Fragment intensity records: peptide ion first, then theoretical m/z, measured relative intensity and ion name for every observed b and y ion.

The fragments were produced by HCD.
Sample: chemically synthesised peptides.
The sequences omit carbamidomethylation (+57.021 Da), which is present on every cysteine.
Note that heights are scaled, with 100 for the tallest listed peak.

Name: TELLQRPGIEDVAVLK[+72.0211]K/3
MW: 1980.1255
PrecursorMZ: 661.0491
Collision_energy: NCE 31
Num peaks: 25
147.113 51 y1
231.098 100 b2
344.182 24 b3
347.229 28 y2
457.266 2 b4
460.313 24 y3
487.282 8 y8 2+
559.381 7 y4
585.324 10 b5
630.419 12 y5
676.364 1 b12 2+
698.912 10 y12 2+
729.487 6 y6
741.425 4 b6
762.941 28 y13 2+
819.483 26 y14 2+
844.514 7 y7
876.025 48 y15 2+
895.500 4 b8
940.546 6 y16 2+
973.556 7 y8
1008.584 3 b9
1240.715 3 y11
1422.759 1 b13
1521.827 1 b14

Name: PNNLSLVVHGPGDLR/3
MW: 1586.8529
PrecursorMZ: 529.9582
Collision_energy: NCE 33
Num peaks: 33
175.119 12 y1
212.103 31 b2
279.156 1 y5 2+
288.203 100 y2
307.666 1 y6 2+
326.146 22 b3
376.196 23 y7 2+
425.730 6 y8 2+
439.230 8 b4
460.251 1 y4
475.264 5 y9 2+
487.775 2 b9 2+
516.285 1 b10 2+
526.262 4 b5
531.806 4 y10 2+
557.304 20 y5
575.322 11 y11 2+
614.326 71 y6
631.864 5 y12 2+
639.346 6 b6
650.836 2 b13 2+
688.886 5 y13 2+
707.378 1 b14 2+
738.414 7 b7
745.907 8 y14 2+
751.385 50 y7
837.483 2 b8
850.453 27 y8
949.521 14 y9
974.542 1 b9
1062.605 6 y10
1149.637 13 y11
1262.722 2 y12

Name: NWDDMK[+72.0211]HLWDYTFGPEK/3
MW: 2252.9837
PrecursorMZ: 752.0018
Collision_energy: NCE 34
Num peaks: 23
147.113 37 y1
187.108 2 y3 2+
276.155 6 y2
301.130 19 b2
373.208 51 y3
416.156 4 b3
430.230 100 y4
531.183 5 b4
577.298 55 y5
662.224 3 b5
678.346 39 y6
696.833 24 y11 2+
796.891 15 y12 2+
841.409 50 y7
862.411 8 y13 2+
919.925 11 y14 2+
956.436 53 y8
977.438 28 y15 2+
1112.483 4 b8
1142.515 92 y9
1255.599 53 y10
1392.658 38 y11
1592.774 5 y12

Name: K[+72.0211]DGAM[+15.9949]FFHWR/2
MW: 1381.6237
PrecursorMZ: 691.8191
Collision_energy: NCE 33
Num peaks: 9
175.119 100 y1
316.150 42 b2
361.198 41 y2
373.172 17 b3
470.218 8 y6 2+
498.257 27 y3
645.326 23 y4
792.394 36 y5
1182.515 14 y9

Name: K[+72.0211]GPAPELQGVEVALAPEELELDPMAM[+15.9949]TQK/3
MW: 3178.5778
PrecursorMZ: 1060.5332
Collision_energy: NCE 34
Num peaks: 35
147.113 6 y1
258.145 7 b2
275.171 3 y2
355.198 7 b3
376.219 13 y3
426.235 33 b4
447.240 4 b8 2+
475.751 17 b9 2+
523.254 12 y4
525.285 19 b10 2+
589.806 28 b11 2+
594.292 12 y5
639.340 18 b12 2+
652.330 6 b6
674.859 9 b13 2+
725.332 4 y6
765.414 15 b7
815.446 8 b16 2+
822.385 100 y7
824.384 23 y14 2+
893.473 25 b8
937.412 32 y8
950.494 17 b9
1049.563 20 b10
1050.496 15 y9
1115.553 12 y20 2+
1178.605 55 b11
1179.607 27 b22 2+
1277.674 15 b12
1292.622 13 y11
1348.711 31 b13
1421.665 4 y12
1461.795 11 b14
1532.832 20 b15
1647.760 28 y14

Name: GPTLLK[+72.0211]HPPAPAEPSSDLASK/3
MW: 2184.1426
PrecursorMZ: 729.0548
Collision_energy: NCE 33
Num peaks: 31
147.113 18 y1
155.081 32 b2
234.145 20 y2
256.129 34 b3
305.182 14 y3
369.213 6 b4
402.709 24 y8 2+
418.266 16 y4
482.297 4 b5
533.293 7 y5
542.811 3 b10 2+
551.275 11 y11 2+
591.338 3 b11 2+
620.325 8 y6
683.846 55 y14 2+
707.357 12 y7
752.376 14 y15 2+
804.410 100 y8
819.472 27 b7
852.434 13 y16 2+
908.976 14 y17 2+
933.452 16 y9
965.518 11 y18 2+
1004.490 16 y10
1016.042 10 y19 2+
1084.615 25 b10
1101.542 38 y11
1172.579 9 y12
1269.632 13 y13
1366.685 56 y14
1381.747 8 b13

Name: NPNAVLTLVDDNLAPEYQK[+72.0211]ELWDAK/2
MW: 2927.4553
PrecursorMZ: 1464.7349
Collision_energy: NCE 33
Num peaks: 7
147.113 39 y1
212.103 74 b2
397.183 75 b4
496.251 77 b5
609.336 65 b6
632.340 59 y5
1478.716 100 y11

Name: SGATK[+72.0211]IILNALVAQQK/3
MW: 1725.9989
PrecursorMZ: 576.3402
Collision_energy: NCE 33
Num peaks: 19
145.061 12 b2
147.113 17 y1
216.098 7 b3
275.171 25 y2
372.219 5 b7 2+
403.230 14 y3
428.761 7 b8 2+
474.267 84 y4
517.262 31 b5
521.301 8 b10 2+
573.336 100 y5
630.346 45 b6
686.420 42 y6
743.430 31 b7
757.457 28 y7
856.514 10 b8
871.500 27 y8
984.584 11 y9
1041.594 23 b10

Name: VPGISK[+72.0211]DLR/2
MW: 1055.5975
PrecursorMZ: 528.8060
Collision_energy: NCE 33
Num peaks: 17
175.119 25 y1
197.128 8 b2
254.150 5 b3
288.203 54 y2
302.177 1 y4 2+
345.693 1 y5 2+
367.234 2 b4
385.208 1 b7 2+
402.235 1 y6 2+
403.230 6 y3
479.272 100 y8 2+
603.346 11 y4
690.378 45 y5
769.409 5 b7
803.462 15 y6
860.484 70 y7
957.536 37 y8

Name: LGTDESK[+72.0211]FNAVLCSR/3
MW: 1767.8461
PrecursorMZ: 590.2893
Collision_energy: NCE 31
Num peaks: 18
171.113 100 b2
175.119 96 y1
262.151 92 y2
272.160 53 b3
317.671 7 y5 2+
402.193 14 b7 2+
475.727 5 b8 2+
483.745 1 y8 2+
516.230 77 b5
532.748 17 b9 2+
568.267 51 b10 2+
674.343 13 b12 2+
691.840 11 y11 2+
799.878 4 y13 2+
803.378 88 b7
950.447 68 b8
1064.490 48 b9
1135.527 72 b10

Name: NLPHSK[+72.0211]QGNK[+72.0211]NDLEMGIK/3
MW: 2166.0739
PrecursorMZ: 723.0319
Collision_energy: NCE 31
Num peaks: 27
147.113 31 y1
228.134 12 b2
317.218 10 y3
325.187 7 b3
439.230 2 b7 2+
448.259 18 y4
460.231 5 y8 2+
467.741 4 b8 2+
549.278 16 b5
560.289 9 y9 2+
577.301 17 y5
617.311 11 y10 2+
624.820 4 b10 2+
690.385 21 y6
739.355 9 b12 2+
805.412 18 y7
860.418 100 b14 2+
877.453 9 b7
919.455 26 y8
934.474 4 b8
1010.991 1 b17 2+
1048.517 7 b9
1119.571 4 y9
1248.633 1 b10
1290.636 10 y11
1705.843 3 y14
1719.830 1 b14

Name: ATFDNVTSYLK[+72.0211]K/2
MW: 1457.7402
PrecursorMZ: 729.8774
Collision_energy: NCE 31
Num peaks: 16
147.113 25 y1
173.092 41 b2
347.229 52 y2
435.187 9 b4
460.313 17 y3
549.230 9 b5
570.301 5 y9 2+
623.376 16 y4
648.299 7 b6
710.408 31 y5
749.346 1 b7
811.456 100 y6
910.524 27 y7
1024.567 19 y8
1139.594 29 y9
1286.663 19 y10

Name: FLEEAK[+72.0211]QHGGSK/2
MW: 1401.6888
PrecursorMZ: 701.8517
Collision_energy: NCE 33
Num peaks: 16
147.113 7 y1
261.160 67 b2
291.166 6 y3
348.188 36 y4
390.202 19 b3
442.733 8 y8 2+
485.247 47 y5
507.254 11 y9 2+
571.775 17 y10 2+
613.305 27 y6
628.318 19 y11 2+
813.421 47 y7
884.458 66 y8
1013.501 59 y9
1142.544 100 y10
1255.628 7 y11

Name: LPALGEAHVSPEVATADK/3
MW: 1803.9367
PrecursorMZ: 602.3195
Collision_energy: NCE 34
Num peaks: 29
147.113 29 y1
211.144 24 b2
262.140 25 y2
282.181 25 b3
333.177 16 y3
395.216 14 b8 2+
395.265 2 b4
415.716 21 y8 2+
434.225 25 y4
459.232 2 y9 2+
505.262 24 y5
577.296 15 y11 2+
601.314 2 b12 2+
604.330 18 y6
612.815 12 y12 2+
652.366 7 b7
677.336 11 y13 2+
705.847 30 y14 2+
733.373 6 y7
762.389 36 y15 2+
789.425 11 b8
797.907 53 y16 2+
830.425 66 y8
846.434 34 y17 2+
917.457 100 y9
975.526 7 b10
1016.526 44 y10
1153.585 18 y11
1224.622 6 y12